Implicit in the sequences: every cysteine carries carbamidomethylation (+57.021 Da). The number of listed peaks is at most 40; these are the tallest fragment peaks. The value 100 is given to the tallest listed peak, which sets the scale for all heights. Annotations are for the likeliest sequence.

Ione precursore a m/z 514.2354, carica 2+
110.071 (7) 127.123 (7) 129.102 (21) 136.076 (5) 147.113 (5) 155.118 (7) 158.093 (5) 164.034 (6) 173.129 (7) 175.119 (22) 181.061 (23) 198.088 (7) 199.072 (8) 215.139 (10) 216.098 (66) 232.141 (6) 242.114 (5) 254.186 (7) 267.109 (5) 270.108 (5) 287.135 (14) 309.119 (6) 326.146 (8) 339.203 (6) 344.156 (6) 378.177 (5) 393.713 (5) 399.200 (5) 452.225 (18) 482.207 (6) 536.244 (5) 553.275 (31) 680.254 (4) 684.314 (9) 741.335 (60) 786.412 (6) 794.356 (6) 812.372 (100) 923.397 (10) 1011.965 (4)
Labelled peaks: y1+ 175.12 | y2+ 232.14 | y4+ 452.23 | y5+ 553.28 | y6+ 684.31 | y7+ 741.34 | y8+ 812.37 | b2+ 216.10 | b3+ 287.14 | b4+ 344.16 | y1-NH3+ 158.09 | y3-NH3+ 378.18 | y5-NH3+ 536.24 | y8-H2O+ 794.36 | y9-NH3+ 923.40 | b2-H2O+ 198.09 | b2-NH3+ 199.07 | b3-NH3+ 270.11 | b4-H2O+ 326.15 | Imm-Y 136.08
Sequence: SQAGMTGYGR 99%
Mods: none
Formula: C41H66N14O15S
Mass error: +0.9 ppm
Explained intensity: 72%
Bond coverage: 7 of 9
From protein: Transgelin (TAGLN, Q01995)
Protein positions: 186-195
Taxon: Homo sapiens
Neutral mass: 1026.456 Da

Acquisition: The sample derives from Homo sapiens. Conditions of this sample: clinical group: histologically normal; time: adult; material: urinary bladder; extract: basic reversed-phase peptide fractionation; method: basic reversed-phase fractionation, LTQ Orbitrap Elite; fraction: 19. The data were collected using HCD fragmentation.